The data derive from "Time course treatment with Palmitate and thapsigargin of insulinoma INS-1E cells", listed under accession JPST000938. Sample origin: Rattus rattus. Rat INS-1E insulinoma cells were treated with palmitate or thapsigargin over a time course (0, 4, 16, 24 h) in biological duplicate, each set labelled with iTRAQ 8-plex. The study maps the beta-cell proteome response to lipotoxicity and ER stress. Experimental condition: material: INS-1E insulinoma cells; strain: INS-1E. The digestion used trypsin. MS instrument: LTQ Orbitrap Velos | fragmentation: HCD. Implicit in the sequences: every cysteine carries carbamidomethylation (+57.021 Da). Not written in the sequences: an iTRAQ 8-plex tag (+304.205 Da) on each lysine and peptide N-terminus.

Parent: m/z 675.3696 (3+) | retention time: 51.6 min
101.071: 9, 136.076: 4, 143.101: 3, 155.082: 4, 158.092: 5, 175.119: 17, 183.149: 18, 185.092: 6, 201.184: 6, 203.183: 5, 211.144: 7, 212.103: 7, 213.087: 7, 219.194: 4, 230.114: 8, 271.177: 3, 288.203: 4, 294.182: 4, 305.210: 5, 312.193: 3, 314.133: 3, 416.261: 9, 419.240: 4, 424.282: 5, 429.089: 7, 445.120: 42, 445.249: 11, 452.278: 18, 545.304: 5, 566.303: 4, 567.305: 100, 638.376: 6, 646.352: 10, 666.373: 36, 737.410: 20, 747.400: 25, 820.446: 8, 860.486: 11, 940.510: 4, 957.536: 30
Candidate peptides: {"FDVATQTPLTTEQLR": 0.99}
PTMs: only the fixed ones | Formula: C82[13C]7H146N23[15N]O29 | Intensity explained: 77% | Measured neutral mass: 2023.087 Da | Residues whose order the peaks leave open: T5-T7
Assigned peaks:
101.071: 9 <immonium Q>, 136.076: 4 <?>, 143.101: 3 <?>, 155.082: 4 <?>, 158.092: 5 <y1-NH3>, 175.119: 17 <y1>, 183.149: 18 <PL-CO internal>, 185.092: 6 <?>, 201.184: 6 <?>, 203.183: 5 <?>, 211.144: 7 <PL internal>, 212.103: 7 <TQ-H2O internal>, 213.087: 7 <?>, 219.194: 4 <?>, 230.114: 8 <TQ internal>, 271.177: 3 <y2-NH3>, 288.203: 4 <y2>, 294.182: 4 <TPL-H2O internal>, 305.210: 5 <tag ion>, 312.193: 3 <TPL internal>, 314.133: 3 <?>, 416.261: 9 <y3>, 419.240: 4 <?>, 424.282: 5 <a1>, 429.089: 7 <?>, 445.120: 42 <?>, 445.249: 11 <?>, 452.278: 18 <b1>, 545.304: 5 <y4>, 566.303: 4 <?>, 567.305: 100 <b2>, 638.376: 6 <a3>, 646.352: 10 <y5>, 666.373: 36 <b3>, 737.410: 20 <b4>, 747.400: 25 <y6>, 820.446: 8 <b5-H2O>, 860.486: 11 <y7>, 940.510: 4 <y8-NH3>, 957.536: 30 <y8>